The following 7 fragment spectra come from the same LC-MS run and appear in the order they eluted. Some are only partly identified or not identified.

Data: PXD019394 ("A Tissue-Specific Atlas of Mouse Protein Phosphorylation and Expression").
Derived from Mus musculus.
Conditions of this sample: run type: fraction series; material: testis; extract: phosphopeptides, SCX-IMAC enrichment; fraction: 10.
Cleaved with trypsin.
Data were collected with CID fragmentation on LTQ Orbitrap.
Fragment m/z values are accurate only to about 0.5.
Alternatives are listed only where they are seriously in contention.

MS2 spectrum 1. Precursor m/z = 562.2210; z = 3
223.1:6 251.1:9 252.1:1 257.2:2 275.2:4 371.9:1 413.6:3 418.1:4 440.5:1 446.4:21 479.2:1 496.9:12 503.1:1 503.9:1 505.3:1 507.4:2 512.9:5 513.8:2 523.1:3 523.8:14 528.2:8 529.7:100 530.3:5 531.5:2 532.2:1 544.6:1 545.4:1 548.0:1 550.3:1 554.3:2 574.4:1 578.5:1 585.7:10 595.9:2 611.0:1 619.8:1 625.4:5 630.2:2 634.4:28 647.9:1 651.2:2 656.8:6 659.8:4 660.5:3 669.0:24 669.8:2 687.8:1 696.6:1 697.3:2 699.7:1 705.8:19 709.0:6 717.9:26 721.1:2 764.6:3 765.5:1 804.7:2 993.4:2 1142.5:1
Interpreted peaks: {"275.2": "y2 +KK", "528.2": "y9²⁺", "585.7": "y10²⁺ +D", "634.4": "y11²⁺ +P", "717.9": "y12²⁺ +S(ph)", "251.1": "b2 +SY", "418.1": "b3 +S(ph)", "630.2": "b5 +PD", "705.8": "b12²⁺", "625.4": "y11-H2O²⁺", "446.4": "y12-H3PO4³⁺", "496.9": "b4-H2O", "507.4": "b9-H3PO4²⁺", "656.8": "b12-H3PO4²⁺", "223.1": "a2", "669.0": "y12-H3PO4²⁺ or b6-H2O", "529.7": "prec-H3PO4³⁺"}
Best hit: SYS(ph)PDGKES(ph)PSDKK, secure, 98%

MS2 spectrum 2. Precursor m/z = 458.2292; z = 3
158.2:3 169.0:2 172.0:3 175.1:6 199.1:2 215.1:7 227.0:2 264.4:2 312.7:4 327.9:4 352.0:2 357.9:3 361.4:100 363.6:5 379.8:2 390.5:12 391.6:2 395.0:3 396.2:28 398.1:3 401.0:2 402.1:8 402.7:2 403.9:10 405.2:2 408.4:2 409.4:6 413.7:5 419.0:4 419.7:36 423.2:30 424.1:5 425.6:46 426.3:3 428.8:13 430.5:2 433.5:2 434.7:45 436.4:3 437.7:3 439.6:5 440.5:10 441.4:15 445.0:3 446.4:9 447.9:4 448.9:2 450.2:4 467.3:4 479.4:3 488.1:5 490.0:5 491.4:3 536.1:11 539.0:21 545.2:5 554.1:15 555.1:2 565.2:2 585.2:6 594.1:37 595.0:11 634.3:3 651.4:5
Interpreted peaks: {"175.1": "y1 +R", "361.4": "y6²⁺", "539.0": "y9²⁺ +TSS(ph)", "434.7": "y11³⁺ +PQ", "423.2": "b9-H3PO4²⁺", "396.2": "y7-H3PO4²⁺ or y10-H2O³⁺", "554.1": "y10-H3PO4²⁺ or b6-H3PO4", "425.6": "prec-H3PO4³⁺"}
Best hit: APQTSS(ph)PPPVRR, favoured, 80%; APQTS(ph)SPPPVRR, outside chance, 15%
These differ only in where the modification sits.

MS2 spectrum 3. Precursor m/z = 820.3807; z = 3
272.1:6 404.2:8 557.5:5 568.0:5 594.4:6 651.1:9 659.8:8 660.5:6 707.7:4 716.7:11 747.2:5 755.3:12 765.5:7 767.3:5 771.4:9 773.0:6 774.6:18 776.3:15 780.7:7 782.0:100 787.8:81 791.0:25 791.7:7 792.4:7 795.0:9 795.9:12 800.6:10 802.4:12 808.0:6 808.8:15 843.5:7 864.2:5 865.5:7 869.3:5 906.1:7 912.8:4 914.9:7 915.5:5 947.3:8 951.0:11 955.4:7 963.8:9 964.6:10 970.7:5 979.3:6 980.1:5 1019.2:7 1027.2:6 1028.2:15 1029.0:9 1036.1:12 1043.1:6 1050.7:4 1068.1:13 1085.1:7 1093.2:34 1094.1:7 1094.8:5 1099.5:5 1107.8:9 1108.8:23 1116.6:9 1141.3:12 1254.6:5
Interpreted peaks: {"404.2": "y3 +C(cam)PK", "1141.3": "y9", "1254.6": "y10 +L", "791.0": "y14²⁺", "947.3": "y17²⁺ +PKS", "1116.6": "y20²⁺ +ATS(ph)", "792.4": "b7", "568.0": "b11²⁺", "659.8": "b13²⁺ +AL", "716.7": "b14²⁺ +N", "774.6": "b15²⁺ +D", "963.8": "b18²⁺ +S(ph)LV", "1108.8": "b20²⁺ +EC(cam)", "651.1": "b13-H2O²⁺", "808.8": "b16-H3PO4²⁺", "865.5": "b17-H3PO4²⁺", "787.8": "prec-H3PO4³⁺"}
Best hit: VKATS(ph)PKSPSAALNDS(ph)LVEC(cam)PK, favoured, 75%; VKATSPKS(ph)PSAALNDS(ph)LVEC(cam)PK, outside chance, 10%; VKAT(ph)SPKSPSAALNDS(ph)LVEC(cam)PK, outside chance, 10%
These differ only in where the modification sits.

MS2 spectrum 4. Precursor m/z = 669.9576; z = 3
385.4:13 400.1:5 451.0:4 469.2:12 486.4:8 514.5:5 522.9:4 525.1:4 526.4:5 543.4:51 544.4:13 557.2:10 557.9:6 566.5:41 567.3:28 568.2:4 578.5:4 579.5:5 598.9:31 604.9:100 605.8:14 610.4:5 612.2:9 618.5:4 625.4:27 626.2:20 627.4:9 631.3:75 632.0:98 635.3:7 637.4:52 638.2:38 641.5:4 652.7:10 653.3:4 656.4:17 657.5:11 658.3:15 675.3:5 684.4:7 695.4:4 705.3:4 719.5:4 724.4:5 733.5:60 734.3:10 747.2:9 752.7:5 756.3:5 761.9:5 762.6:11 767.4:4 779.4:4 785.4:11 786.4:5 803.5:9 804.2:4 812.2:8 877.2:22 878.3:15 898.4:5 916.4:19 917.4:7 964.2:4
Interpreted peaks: {"385.4": "y3 +PLR", "486.4": "y4 +T", "543.4": "y5 +G", "656.4": "y6 +L", "785.4": "y7 +E", "916.4": "y8 +M", "522.9": "y9²⁺ +K", "566.5": "y10²⁺ +S", "877.2": "b7", "964.2": "b8 +S", "733.5": "b12²⁺", "469.2": "y4-NH3", "767.4": "y7-H2O", "400.1": "b4-H3PO4", "779.4": "b7-H3PO4", "684.4": "b12-H3PO4²⁺", "803.5": "b14-H2O²⁺", "612.2": "b10²⁺ or b16³⁺", "637.4": "prec-H3PO4³⁺", "544.4": "y5+i", "786.4": "y7+i", "878.3": "b7+i"}
Best hit: SRSS(ph)S(ph)PDSKMELGTPLR, outside chance, 35%; SRS(ph)SS(ph)PDSKMELGTPLR, outside chance, 30%; S(ph)RSSS(ph)PDSKMELGTPLR, outside chance, 20%
These differ only in where the modification sits.

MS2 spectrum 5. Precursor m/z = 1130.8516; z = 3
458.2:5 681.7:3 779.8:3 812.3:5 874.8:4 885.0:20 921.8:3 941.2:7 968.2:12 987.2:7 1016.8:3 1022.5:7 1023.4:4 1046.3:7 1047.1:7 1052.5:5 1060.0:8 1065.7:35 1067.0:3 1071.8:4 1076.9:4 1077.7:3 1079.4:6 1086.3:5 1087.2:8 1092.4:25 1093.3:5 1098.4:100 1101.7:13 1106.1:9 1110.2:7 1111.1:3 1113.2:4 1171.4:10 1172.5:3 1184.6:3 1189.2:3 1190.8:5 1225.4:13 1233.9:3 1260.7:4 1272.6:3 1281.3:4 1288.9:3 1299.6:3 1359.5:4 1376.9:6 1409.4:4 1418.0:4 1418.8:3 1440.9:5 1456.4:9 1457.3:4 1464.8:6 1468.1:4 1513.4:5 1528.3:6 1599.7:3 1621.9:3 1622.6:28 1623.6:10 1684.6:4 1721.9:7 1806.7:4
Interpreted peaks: {"458.2": "y4", "1022.5": "y9", "1189.2": "y10 +S(ph)", "1359.5": "y12 +AV", "1456.4": "y13 +P", "885.0": "y16²⁺ +PSQ", "1046.3": "y19²⁺ +PLL", "1225.4": "y22²⁺ +TEK", "1513.4": "y27²⁺", "812.3": "b7", "1171.4": "b10 +ETE", "1299.6": "b11 +K", "1622.6": "b14 +PLL", "1806.7": "b16 +PS", "968.2": "b17²⁺ +Q", "1092.4": "b20-H2O²⁺", "1184.6": "b22-H3PO4²⁺", "1418.0": "b26-H3PO4²⁺", "1101.7": "b20²⁺ or y20-H2O²⁺", "1098.4": "prec-H3PO4³⁺", "1023.4": "y9+i", "1172.5": "b10+i", "1457.3": "y13+i", "1623.6": "b14+i"}
Best hit: LHDDEAMETEKPLLPSQPAVS(ph)PQAST(ph)PVSR, uncertain, 60%; LHDDEAMETEKPLLPSQPAVS(ph)PQAS(ph)TPVSR, outside chance, 30%; LHDDEAMETEKPLLPSQPAVS(ph)PQASTPVS(ph)R, outside chance, 5%
These differ only in where the modification sits.

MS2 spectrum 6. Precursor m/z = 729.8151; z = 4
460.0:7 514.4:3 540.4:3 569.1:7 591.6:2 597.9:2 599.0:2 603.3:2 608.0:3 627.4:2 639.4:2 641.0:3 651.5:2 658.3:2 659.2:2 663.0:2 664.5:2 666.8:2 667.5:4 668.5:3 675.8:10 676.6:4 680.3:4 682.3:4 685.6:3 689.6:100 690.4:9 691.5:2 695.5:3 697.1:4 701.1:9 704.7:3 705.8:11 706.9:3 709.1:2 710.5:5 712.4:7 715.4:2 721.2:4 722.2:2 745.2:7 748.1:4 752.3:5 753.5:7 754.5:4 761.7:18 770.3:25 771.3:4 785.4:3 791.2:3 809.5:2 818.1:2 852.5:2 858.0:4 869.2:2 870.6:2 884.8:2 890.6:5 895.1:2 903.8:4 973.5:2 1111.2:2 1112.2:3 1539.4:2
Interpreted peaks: {"514.4": "y4", "651.5": "y5 +H", "641.0": "y12²⁺", "689.6": "y13²⁺ +P", "1539.4": "b13", "852.5": "y7-NH3", "721.2": "b13-H3PO4²⁺", "761.7": "b13-H2O²⁺ or b13-NH3²⁺"}
Best hit: SC(cam)S(ph)MELHGEGNQEPGSPAVFAHPLER, uncertain, 55%; S(ph)C(cam)SMELHGEGNQEPGSPAVFAHPLER, uncertain, 45%
These differ only in where the modification sits.

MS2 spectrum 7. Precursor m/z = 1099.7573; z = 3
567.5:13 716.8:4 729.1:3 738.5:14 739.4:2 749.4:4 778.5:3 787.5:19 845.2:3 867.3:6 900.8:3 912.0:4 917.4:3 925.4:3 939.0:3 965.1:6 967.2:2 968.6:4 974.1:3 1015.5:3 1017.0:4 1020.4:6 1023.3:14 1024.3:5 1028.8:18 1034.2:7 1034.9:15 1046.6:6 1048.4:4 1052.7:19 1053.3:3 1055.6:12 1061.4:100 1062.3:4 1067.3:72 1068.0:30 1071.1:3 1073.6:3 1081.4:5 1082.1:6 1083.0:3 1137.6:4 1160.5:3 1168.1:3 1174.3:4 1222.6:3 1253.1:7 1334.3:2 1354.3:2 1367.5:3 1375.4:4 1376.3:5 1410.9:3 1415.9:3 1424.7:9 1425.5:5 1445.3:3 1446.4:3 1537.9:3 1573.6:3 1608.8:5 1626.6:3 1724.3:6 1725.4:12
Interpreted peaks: {"749.4": "y7", "1020.4": "y9 +RD", "567.5": "y10²⁺ +L", "1573.6": "y14", "787.5": "y14²⁺", "1023.3": "y18²⁺", "1424.7": "y25²⁺", "965.1": "b9", "1724.3": "b16", "738.5": "y14-H3PO4²⁺", "867.3": "b9-H3PO4", "1168.1": "b22-H3PO4²⁺", "1067.3": "prec-H3PO4³⁺"}
Best hit: GPAGS(ph)PC(cam)EEGDDVEEDGTS(ph)DLRDEASSVTR, uncertain, 50%; GPAGS(ph)PC(cam)EEGDDVEEDGT(ph)SDLRDEASSVTR, outside chance, 25%; GPAGS(ph)PC(cam)EEGDDVEEDGTSDLRDEAS(ph)SVTR, outside chance, 5%; GPAGS(ph)PC(cam)EEGDDVEEDGTSDLRDEASS(ph)VTR, outside chance, 5%
These differ only in where the modification sits.